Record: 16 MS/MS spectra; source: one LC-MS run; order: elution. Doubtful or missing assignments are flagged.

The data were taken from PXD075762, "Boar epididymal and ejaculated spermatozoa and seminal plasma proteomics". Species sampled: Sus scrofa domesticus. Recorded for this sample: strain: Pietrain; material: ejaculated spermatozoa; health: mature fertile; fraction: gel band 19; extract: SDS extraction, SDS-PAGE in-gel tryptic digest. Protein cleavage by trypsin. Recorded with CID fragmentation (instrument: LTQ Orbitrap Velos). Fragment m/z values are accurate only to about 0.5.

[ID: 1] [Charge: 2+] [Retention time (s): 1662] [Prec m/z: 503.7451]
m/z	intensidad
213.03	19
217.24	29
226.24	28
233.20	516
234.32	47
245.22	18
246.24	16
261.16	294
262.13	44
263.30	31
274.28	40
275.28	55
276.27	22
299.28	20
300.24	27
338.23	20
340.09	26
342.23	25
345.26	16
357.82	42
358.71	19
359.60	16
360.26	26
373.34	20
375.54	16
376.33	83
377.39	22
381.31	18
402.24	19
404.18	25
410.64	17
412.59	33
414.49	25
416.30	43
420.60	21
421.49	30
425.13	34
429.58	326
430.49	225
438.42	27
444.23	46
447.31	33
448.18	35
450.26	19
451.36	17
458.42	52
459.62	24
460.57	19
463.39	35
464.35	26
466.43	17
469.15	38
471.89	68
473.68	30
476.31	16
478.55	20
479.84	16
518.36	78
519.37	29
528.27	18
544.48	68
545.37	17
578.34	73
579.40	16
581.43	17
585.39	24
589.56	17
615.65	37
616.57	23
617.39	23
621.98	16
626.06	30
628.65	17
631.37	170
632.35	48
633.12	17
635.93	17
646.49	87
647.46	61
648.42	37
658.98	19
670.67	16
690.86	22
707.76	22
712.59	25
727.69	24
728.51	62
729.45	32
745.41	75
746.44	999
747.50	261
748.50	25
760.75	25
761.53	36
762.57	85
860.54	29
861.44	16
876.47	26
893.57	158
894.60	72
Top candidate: IFN[Deamidated]SDGPQK, 0.85 / IFNSDGPQ[Deamidated]K, 0.10
Positional isomers that this scan does not fully resolve.
Matched intensity: 56%
Identified fragments, taking the likeliest candidate: 746.44 (y7); 233.20 (a2); 429.58 (y4); 261.16 (b2); 747.50 (y7+i); 631.37 (y6); 893.57 (y8); 376.33 (b3); 578.34 (b5); 894.60 (y8+i); 728.51 (y7-18); 275.28 (y2); 632.35 (y6+i); 463.39 (b4); 860.54 (b8); 876.47 (y8-17); 617.39 (b6-18); 377.39 (b3+i); 579.40 (b5+i); 861.44 (b8+i)

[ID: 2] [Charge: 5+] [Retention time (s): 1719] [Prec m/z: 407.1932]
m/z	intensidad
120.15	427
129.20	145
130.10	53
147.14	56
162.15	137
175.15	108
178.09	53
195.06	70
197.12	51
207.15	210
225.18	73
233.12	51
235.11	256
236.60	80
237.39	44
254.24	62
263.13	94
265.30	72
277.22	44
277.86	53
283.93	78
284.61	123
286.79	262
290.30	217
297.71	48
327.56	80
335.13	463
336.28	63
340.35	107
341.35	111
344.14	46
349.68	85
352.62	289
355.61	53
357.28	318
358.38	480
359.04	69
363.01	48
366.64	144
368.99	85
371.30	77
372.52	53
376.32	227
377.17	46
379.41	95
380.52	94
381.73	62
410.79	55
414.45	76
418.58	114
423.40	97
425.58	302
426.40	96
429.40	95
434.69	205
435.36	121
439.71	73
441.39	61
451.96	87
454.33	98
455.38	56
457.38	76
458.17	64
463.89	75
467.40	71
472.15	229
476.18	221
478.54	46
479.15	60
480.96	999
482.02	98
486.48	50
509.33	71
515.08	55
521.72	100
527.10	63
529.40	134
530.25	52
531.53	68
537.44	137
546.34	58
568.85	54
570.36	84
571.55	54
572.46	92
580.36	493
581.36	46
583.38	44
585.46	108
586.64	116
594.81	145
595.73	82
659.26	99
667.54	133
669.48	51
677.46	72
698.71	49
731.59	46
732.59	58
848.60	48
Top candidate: LGRNEKFDFGH[Oxidation]WGHC[Carbamidomethyl]R, 0.45 / LGRNEKFDFGHW[Oxidation]GHC[Carbamidomethyl]R, 0.25
Positional isomers that this scan does not fully resolve.
Identified fragments, taking the likeliest candidate: 480.96 (b8^2); 358.38 (y8^3 or y5^2); 335.13 (y2); 120.15 (imm. F); 472.15 (y3); 529.40 (y4); 175.15 (y1); 349.68 (b6^2); 570.36 (b5); 236.60 (y3^2); 441.39 (b4); 530.25 (y4+i)

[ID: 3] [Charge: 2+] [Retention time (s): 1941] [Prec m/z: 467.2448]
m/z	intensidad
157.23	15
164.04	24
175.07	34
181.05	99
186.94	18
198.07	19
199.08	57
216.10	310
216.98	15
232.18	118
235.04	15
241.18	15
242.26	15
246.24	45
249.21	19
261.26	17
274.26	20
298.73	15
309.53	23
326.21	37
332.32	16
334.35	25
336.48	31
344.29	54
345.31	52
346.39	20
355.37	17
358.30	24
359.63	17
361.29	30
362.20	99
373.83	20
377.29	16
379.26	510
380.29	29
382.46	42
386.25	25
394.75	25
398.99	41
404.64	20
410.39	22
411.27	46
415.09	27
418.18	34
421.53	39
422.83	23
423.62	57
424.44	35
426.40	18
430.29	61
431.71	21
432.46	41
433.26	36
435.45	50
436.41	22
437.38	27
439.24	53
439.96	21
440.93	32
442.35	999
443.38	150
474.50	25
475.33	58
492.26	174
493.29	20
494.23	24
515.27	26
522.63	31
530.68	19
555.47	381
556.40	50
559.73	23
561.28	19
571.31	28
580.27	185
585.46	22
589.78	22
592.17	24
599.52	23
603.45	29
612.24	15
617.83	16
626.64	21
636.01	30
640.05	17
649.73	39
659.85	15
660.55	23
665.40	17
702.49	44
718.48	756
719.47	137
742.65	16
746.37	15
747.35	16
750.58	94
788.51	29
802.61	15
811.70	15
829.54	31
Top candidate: SQM[Dioxidation]LPLGR, 0.90
Matched intensity: 63%
Identified fragments: 442.35 (y4); 718.48 (y6); 379.26 (b3); 555.47 (y5); 216.10 (b2); 492.26 (b4); 443.38 (y4+i); 719.47 (y6+i); 232.18 (y2); 362.20 (b3-17); 475.33 (b4-17); 199.08 (b2-17); 345.31 (y3); 556.40 (y5+i); 702.49 (b6); 829.54 (y7-17); 361.29 (b3-18); 380.29 (b3+i); 571.31 (b5-18); 493.29 (b4+i)

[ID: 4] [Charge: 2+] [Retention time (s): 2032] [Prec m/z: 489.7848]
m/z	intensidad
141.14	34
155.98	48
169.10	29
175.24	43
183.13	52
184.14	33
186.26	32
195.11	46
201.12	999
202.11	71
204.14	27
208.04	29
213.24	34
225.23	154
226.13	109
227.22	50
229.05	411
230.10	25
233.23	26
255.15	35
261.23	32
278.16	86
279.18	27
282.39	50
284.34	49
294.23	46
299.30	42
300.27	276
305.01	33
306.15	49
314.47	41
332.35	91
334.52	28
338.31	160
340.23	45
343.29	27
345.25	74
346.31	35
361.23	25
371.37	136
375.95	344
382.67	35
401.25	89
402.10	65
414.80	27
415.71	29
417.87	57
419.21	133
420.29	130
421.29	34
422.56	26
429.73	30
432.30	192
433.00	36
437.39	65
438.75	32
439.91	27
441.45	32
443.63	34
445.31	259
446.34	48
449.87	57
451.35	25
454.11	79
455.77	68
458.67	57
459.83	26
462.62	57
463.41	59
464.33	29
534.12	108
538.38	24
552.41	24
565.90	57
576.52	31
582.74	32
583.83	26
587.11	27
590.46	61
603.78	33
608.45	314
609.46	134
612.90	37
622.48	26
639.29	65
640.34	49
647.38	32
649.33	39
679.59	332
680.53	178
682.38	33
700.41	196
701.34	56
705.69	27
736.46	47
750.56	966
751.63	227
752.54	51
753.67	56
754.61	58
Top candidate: DIAAYIK[Carbamidomethyl]K, 0.65 / DIAAYIKK[Carbamidomethyl], 0.10
Positional isomers that this scan does not fully resolve.
Identified fragments, taking the likeliest candidate: 201.12 (a2); 750.56 (y6); 229.05 (b2); 375.95 (y6^2); 679.59 (y5); 608.45 (y4); 300.27 (b3); 445.31 (y3); 751.63 (y6+i); 432.30 (y7^2); 680.53 (y5+i); 371.37 (b4); 609.46 (y4+i); 534.12 (b5); 332.35 (y2); 446.34 (y3+i); 647.38 (b6)

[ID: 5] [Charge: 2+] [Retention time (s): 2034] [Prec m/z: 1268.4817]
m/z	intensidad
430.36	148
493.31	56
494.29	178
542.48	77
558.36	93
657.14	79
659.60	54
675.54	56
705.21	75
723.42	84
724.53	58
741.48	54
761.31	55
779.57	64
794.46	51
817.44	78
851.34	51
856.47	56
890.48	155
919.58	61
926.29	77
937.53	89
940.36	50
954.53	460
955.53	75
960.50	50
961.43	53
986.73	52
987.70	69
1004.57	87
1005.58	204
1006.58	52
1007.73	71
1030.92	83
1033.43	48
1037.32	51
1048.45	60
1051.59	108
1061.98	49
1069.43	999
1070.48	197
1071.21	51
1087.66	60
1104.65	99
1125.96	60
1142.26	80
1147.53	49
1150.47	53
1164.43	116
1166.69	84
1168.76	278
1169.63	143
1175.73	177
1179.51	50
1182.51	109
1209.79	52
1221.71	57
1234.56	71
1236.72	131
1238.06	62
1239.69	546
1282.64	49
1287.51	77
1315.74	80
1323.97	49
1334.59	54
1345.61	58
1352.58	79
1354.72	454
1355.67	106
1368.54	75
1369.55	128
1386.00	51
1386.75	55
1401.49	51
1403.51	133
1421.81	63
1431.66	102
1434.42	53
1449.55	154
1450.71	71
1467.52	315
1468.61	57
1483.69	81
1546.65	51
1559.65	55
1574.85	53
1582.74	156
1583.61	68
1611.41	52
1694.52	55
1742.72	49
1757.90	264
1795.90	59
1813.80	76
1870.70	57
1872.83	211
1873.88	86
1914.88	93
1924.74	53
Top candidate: NADMSEDM[Dioxidation]QQDAVDC[Carbamidomethyl]ATQAM[Oxidation]EK, 0.70 / NADM[Dioxidation]SEDMQQDAVDC[Carbamidomethyl]ATQAM[Oxidation]EK, 0.15
Positional isomers that this scan does not fully resolve.
Protein: Dynein light chain (DYNLL2, A0A4X1SKB8)
Identified fragments, taking the likeliest candidate: 1069.43 (y9); 1239.69 (y11); 954.53 (y8); 1354.72 (y12); 1467.52 (b13); 1168.76 (y10); 1070.48 (y9+i); 494.29 (y4); 1582.74 (b14); 1449.55 (b13-18); 1169.63 (y10+i); 1164.43 (b10-18); 1182.51 (b10); 1051.59 (y9-18); 1355.67 (y12+i); 1914.88 (b17); 937.53 (y8-17); 723.42 (y6); 926.29 (b8); 1813.80 (b16); 955.53 (y8+i); 1368.54 (b12); 1583.61 (b14+i); 1468.61 (b13+i); 1221.71 (y11-18); 794.46 (y7); 1037.32 (b9-17); 1742.72 (b15)

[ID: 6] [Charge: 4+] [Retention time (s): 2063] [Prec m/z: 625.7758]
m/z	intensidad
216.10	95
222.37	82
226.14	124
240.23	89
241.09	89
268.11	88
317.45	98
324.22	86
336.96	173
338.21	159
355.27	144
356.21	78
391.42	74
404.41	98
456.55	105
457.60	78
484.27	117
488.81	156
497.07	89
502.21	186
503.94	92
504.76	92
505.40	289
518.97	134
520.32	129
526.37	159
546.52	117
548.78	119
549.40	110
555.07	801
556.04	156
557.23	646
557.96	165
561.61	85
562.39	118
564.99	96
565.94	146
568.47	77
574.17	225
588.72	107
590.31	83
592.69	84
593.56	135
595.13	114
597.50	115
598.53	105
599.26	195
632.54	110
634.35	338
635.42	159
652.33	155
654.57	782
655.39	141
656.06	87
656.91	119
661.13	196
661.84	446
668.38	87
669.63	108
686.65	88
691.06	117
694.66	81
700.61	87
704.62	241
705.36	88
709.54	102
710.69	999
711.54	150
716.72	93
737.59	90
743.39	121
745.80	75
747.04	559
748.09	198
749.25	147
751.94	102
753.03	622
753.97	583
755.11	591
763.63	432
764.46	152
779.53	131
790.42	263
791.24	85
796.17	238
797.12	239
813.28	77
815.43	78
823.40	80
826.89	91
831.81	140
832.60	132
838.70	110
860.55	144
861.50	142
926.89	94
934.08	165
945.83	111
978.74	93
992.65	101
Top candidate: no confident match

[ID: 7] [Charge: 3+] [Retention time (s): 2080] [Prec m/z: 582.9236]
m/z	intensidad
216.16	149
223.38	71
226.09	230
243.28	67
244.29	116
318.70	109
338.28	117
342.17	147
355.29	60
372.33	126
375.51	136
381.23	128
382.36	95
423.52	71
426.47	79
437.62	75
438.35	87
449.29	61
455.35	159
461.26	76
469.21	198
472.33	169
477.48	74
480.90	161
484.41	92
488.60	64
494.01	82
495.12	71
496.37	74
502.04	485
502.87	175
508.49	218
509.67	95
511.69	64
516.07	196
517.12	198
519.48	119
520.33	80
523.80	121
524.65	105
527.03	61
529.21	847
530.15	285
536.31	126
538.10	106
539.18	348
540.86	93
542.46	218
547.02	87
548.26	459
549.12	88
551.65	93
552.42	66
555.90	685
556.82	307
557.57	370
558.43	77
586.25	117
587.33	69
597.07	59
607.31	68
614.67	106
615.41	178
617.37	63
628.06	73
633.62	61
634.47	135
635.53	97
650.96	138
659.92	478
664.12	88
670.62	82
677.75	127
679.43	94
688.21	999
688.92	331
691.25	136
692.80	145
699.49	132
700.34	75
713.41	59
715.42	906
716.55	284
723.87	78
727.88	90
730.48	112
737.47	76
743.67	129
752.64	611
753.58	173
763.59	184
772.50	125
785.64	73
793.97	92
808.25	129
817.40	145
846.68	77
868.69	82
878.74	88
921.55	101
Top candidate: NEKFDFGH[Carbamidomethyl]WGHC[Carbamidomethyl]R, 0.60 / NEKFDFGHWGH[Carbamidomethyl]C[Carbamidomethyl]R, 0.10
Positional isomers that this scan does not fully resolve.
Identified fragments, taking the likeliest candidate: 688.21 (y10^2); 715.42 (y5); 529.21 (y4); 752.64 (y11^2); 502.04 (y11^3); 557.57 (y8^2); 530.15 (y4+i); 716.55 (y5+i); 517.12 (b8^2); 472.33 (y3); 455.35 (y6^2 or y3-17); 216.16 (a2); 634.47 (b5); 372.33 (b3); 519.48 (b4); 244.29 (b2); 617.37 (b5-17); 355.29 (b3-17)

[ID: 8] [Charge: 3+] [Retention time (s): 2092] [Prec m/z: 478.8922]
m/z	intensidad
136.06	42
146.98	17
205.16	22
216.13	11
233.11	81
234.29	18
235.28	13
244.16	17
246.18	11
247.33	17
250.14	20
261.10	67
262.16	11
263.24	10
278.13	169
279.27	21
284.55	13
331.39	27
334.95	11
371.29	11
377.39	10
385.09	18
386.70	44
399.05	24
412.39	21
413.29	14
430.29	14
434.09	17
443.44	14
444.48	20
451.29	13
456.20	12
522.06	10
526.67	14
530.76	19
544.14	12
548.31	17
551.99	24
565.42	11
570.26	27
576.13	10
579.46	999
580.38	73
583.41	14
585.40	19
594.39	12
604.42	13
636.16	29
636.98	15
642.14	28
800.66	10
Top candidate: GM[Oxidation]AGPPAGAEGMLMK selected as M+1, 0.45
Identified fragments: 579.46 (y5); 278.13 (y2); 580.38 (y5+i); 261.10 (y2-17); 205.16 (b2)

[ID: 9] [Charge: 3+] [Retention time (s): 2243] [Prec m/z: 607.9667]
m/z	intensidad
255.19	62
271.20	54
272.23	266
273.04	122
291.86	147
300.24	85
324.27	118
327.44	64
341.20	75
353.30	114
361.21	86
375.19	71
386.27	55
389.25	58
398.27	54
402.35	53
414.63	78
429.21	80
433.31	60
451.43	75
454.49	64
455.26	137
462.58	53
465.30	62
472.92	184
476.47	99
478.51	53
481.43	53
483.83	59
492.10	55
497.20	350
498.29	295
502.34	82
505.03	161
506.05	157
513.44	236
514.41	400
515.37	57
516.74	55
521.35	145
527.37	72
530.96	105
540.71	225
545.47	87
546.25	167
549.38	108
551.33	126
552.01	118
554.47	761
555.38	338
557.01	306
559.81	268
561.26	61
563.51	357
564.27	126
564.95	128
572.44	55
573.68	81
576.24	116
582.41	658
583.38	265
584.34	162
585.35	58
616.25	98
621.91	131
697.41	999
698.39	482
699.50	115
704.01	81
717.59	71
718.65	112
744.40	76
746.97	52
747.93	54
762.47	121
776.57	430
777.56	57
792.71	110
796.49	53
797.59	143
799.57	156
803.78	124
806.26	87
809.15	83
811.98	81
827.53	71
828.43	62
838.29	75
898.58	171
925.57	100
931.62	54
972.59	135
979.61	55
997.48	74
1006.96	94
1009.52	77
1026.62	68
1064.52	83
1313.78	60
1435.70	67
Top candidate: none found

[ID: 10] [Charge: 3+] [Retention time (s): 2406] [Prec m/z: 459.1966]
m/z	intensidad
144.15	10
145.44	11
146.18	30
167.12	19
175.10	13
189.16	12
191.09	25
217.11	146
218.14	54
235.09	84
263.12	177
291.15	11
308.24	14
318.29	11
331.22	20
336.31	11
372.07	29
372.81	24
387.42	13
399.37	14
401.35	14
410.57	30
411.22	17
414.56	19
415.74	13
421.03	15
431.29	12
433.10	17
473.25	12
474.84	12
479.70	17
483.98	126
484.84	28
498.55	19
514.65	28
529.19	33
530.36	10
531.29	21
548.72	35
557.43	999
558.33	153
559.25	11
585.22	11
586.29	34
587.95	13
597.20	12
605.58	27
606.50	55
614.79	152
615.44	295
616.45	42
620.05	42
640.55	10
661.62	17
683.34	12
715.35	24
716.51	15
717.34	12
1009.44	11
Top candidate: FDFGH[Carbamidomethyl]WGHC[Carbamidomethyl]R, 0.55 / FDFGHWGH[Carbamidomethyl]C[Carbamidomethyl]R, 0.15
Positional isomers that this scan does not fully resolve.
Identified fragments, taking the likeliest candidate: 557.43 (y8^2); 263.12 (b2); 614.79 (y9^2); 483.98 (y7^2); 235.09 (a2); 529.19 (y4); 372.07 (y8^3); 715.35 (y5); 530.36 (y4+i)

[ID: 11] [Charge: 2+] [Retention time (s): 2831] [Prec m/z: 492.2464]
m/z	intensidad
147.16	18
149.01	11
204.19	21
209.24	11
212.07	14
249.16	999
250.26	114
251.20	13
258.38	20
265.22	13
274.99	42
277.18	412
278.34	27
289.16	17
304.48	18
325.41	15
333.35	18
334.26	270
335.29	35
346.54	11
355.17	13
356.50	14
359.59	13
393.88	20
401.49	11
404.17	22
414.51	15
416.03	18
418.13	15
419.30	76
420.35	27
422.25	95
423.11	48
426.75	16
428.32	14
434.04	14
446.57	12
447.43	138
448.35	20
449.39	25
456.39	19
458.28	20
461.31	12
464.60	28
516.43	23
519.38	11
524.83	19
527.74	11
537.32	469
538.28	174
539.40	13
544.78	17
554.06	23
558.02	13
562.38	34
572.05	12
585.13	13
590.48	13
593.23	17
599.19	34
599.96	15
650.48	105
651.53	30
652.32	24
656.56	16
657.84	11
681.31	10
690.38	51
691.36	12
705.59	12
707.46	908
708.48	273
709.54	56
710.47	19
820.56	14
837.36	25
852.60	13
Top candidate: unidentified

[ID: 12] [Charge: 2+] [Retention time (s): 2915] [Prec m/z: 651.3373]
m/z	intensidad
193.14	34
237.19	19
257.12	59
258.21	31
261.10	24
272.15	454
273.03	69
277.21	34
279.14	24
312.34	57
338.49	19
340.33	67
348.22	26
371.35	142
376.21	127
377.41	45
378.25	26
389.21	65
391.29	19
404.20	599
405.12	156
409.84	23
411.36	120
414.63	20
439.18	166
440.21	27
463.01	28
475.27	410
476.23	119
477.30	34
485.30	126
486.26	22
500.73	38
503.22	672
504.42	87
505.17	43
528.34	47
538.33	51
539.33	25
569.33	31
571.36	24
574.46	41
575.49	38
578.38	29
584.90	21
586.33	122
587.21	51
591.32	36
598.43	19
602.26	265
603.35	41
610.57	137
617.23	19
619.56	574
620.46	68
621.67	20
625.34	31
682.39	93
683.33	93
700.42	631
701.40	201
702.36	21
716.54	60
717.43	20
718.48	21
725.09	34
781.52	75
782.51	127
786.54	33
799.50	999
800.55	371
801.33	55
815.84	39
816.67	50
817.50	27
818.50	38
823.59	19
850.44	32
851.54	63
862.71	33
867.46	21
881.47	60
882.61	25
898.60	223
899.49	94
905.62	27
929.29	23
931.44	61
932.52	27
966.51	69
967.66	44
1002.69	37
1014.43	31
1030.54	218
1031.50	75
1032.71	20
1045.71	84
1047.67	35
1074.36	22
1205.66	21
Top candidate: [Formyl]-PMFVVNTNVPR, 0.90
Matched intensity: 66%
Identified fragments: 799.50 (y7); 503.22 (b4); 700.42 (y6); 404.20 (b3); 272.15 (y2); 475.27 (a4); 800.55 (y7+i); 602.26 (b5); 898.60 (y8); 1030.54 (b9); 701.40 (y6+i); 405.12 (b3+i); 371.35 (y3); 376.21 (a3); 782.51 (y7-17); 485.30 (y4 or b4-18); 586.33 (y5); 899.49 (y8+i); 682.39 (y6-18); 1045.71 (y9); 1031.50 (b9+i); 781.52 (y7-18); 931.44 (b8); 881.47 (y8-17); 257.12 (b2); 587.21 (y5+i); 603.35 (b5+i); 569.33 (y5-17); 932.52 (b8+i); 882.61 (y8-17+i)

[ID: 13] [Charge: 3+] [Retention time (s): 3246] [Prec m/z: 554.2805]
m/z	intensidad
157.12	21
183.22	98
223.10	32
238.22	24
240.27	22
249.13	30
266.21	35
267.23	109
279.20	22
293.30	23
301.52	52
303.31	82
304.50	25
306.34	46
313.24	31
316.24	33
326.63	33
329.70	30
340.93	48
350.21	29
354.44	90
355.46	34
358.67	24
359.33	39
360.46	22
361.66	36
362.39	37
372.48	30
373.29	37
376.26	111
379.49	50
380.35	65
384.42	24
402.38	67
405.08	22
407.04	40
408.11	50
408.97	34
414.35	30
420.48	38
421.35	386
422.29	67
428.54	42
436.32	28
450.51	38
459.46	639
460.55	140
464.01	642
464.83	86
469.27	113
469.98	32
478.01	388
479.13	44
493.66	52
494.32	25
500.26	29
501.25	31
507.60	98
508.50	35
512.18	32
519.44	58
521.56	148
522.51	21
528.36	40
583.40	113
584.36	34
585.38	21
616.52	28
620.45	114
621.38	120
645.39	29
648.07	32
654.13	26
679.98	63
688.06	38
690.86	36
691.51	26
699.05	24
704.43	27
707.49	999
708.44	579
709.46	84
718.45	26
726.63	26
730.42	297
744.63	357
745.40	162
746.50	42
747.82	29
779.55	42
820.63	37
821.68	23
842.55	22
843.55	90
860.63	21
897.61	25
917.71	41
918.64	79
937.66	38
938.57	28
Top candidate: VFHSLC[Carbamidomethyl]PISW[Dioxidation]VQR, 0.90
Matched intensity: 43% | Protein: Cytochrome c oxidase subunit (COX6B2, A0A8D0ZCX2)
Identified fragments: 707.49 (y5); 459.46 (y7^2); 708.44 (y5+i); 478.01 (b8^2); 421.35 (b7^2); 521.56 (b9^2 or y12^3); 621.38 (b10-18^2); 620.45 (y4); 354.44 (y5^2); 303.31 (y2); 402.38 (y3); 917.71 (y7); 820.63 (y6); 821.68 (y6+i)

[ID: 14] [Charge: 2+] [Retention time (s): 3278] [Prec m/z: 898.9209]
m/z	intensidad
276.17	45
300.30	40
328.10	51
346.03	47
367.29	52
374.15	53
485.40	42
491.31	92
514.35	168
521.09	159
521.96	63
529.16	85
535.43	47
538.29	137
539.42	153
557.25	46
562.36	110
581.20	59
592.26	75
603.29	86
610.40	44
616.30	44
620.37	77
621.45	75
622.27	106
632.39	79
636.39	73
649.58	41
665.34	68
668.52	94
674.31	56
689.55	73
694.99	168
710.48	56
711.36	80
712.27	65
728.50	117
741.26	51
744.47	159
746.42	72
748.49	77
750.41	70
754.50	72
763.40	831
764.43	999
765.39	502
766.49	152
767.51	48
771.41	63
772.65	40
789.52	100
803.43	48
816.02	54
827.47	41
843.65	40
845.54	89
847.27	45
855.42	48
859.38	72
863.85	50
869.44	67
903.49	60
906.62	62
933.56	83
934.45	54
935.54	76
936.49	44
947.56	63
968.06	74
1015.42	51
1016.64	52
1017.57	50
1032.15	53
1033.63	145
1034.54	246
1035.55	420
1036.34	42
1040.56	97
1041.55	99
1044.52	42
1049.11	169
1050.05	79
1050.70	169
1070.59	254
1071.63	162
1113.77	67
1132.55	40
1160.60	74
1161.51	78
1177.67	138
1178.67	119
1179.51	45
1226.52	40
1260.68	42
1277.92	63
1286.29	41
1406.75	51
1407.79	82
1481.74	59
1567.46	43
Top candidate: EYVEVQDGLPGAGN[Deamidated]YGK, 0.90
Matched intensity: 25%
Identified fragments: 764.43 (y8); 765.39 (y8+i); 539.42 (y5); 1033.63 (b9); 1177.67 (y12); 1178.67 (y12+i); 845.54 (b7-18); 748.49 (b6); 620.37 (b5); 1160.60 (y12-17); 903.49 (b8-17); 367.29 (y3); 1016.64 (b9-17); 610.40 (y6)

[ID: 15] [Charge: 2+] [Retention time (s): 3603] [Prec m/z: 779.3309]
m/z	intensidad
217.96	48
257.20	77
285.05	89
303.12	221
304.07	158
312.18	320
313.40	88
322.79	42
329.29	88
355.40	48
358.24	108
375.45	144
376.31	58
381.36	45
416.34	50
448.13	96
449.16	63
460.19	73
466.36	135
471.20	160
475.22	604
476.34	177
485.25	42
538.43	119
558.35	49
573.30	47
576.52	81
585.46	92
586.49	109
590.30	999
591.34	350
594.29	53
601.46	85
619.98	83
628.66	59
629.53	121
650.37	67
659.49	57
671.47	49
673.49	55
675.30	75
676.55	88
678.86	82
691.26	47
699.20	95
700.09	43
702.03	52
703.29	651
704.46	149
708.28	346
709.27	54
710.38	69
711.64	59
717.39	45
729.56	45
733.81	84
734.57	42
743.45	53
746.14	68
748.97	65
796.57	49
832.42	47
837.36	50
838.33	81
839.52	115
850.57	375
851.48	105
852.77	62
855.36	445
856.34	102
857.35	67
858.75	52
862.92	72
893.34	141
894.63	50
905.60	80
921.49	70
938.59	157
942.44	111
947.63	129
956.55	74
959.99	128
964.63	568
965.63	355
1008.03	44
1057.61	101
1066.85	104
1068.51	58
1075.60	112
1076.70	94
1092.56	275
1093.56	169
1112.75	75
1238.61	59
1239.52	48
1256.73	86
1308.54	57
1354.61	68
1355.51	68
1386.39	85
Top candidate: [Formyl]-NC[Carbamidomethyl]YQNFLDYHR, 0.90
Matched intensity: 56% | Protein: Cytochrome c oxidase subunit (COX6B2, A0A8D0ZCX2)
Identified fragments: 590.30 (y4); 703.29 (y5); 475.22 (y3); 964.63 (y7); 855.36 (b6); 850.57 (y6); 965.63 (y7+i); 591.34 (y4+i); 708.28 (b5); 312.18 (y2); 1092.56 (y8); 303.12 (b2); 476.34 (y3+i); 1093.56 (y8+i); 704.46 (y5+i); 1075.60 (y8-17); 851.48 (y6+i); 856.34 (b6+i); 448.13 (b3-18); 1076.70 (y8-17+i); 285.05 (b2-18); 838.33 (b6-17); 1238.61 (y9-17); 709.27 (b5+i); 594.29 (b4); 837.36 (b6-18); 1239.52 (y9-17+i); 573.30 (y4-17); 691.26 (b5-17); 832.42 (y6-18)

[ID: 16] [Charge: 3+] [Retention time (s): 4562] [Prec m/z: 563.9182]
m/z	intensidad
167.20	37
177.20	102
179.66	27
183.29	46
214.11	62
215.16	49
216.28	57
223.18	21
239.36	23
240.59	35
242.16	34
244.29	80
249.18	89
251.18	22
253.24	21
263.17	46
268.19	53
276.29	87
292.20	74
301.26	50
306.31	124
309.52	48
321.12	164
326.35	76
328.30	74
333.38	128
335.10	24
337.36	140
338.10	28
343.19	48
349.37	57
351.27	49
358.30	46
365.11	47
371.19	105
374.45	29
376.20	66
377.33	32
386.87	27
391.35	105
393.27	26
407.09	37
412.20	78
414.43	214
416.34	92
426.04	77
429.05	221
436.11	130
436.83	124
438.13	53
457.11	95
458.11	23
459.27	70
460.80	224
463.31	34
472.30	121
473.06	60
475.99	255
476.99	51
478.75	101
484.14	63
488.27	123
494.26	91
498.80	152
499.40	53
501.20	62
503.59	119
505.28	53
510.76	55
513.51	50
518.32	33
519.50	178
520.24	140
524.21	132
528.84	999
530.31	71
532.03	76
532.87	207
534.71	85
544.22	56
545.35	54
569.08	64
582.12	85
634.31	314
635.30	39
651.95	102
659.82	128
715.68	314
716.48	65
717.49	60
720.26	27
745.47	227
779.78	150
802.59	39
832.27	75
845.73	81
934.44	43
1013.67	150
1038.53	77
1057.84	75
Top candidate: NEKFDFGHWGHC[Carbamidomethyl]R, 0.55 / N[Deamidated]QKFDFGHWGHC[Carbamidomethyl]R, 0.05
More than one sequence is compatible with the scan.
Identified fragments, taking the likeliest candidate: 528.84 (y8^2); 634.31 (b5); 715.68 (y5); 519.50 (b4); 659.82 (y10^2); 488.27 (b8^2); 472.30 (y3); 391.35 (b6^2 or y9^3); 244.29 (b2); 216.28 (a2); 635.30 (b5+i); 335.10 (y2)